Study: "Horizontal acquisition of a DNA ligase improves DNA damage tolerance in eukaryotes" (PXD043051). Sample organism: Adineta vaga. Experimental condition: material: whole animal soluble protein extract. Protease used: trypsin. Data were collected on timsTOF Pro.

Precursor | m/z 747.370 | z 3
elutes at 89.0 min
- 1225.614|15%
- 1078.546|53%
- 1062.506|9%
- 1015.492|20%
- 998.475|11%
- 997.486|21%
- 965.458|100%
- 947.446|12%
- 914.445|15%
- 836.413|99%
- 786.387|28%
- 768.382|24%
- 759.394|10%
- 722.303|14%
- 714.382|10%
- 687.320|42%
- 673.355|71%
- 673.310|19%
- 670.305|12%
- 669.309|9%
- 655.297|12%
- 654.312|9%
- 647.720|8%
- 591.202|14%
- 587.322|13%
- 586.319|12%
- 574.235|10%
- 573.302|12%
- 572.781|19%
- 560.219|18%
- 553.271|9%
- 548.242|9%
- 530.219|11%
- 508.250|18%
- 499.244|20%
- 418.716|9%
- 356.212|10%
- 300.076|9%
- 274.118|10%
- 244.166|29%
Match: unidentified